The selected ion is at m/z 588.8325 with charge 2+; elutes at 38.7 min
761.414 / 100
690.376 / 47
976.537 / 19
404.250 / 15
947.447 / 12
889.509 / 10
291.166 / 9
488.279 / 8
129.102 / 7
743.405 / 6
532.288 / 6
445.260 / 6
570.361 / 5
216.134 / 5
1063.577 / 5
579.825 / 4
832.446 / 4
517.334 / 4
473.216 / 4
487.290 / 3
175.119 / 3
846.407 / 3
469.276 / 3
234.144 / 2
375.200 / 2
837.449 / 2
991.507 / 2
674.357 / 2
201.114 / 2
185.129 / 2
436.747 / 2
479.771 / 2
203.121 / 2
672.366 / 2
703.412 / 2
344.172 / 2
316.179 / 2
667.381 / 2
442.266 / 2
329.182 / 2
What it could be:
- LSSKATTLAER (very strong, 99%)
Molecular formula: C49H89N15O18
Calculated mass: 1175.6510 Da
Share of listed intensity explained: 73%
Bonds covered: 8 of 10
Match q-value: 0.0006
Source protein: Serpin H1 (Serpinh1, P19324)
Residues: 35-45
Labelled peaks:
761.414 / 100 y7
690.376 / 47 y6
976.537 / 19 y9
404.250 / 15 ?
947.447 / 12 ?
889.509 / 10 y8
291.166 / 9 ?
488.279 / 8 y4
129.102 / 7 ?
743.405 / 6 y7-H2O
532.288 / 6 y10(2+)
445.260 / 6 y8(2+)
570.361 / 5 ?
216.134 / 5 internal SK
1063.577 / 5 y10
579.825 / 4 precursor-H2O(2+)
832.446 / 4 ?
517.334 / 4 ?
473.216 / 4 ?
487.290 / 3 b5
175.119 / 3 y1
846.407 / 3 ?
469.276 / 3 b5-H2O
234.144 / 2 ?
375.200 / 2 y3
837.449 / 2 ?
991.507 / 2 ?
674.357 / 2 ?
201.114 / 2 ?
185.129 / 2 internal LA
436.747 / 2 y8-NH3(2+)
479.771 / 2 y9-H2O(2+)
203.121 / 2 ?
672.366 / 2 b7-NH3
703.412 / 2 ?
344.172 / 2 ?
316.179 / 2 ?
667.381 / 2 ?
442.266 / 2 ?
329.182 / 2 ?

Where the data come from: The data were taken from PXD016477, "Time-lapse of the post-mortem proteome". Material from Mus musculus was analysed. The sample: strain: CBB6F1; material: mandible (dentary); genotype: wild type; treatment: post-mortem at 21 °C; time: 24 h post-mortem. Protease used: trypsin. Analysis was carried out on Q Exactive.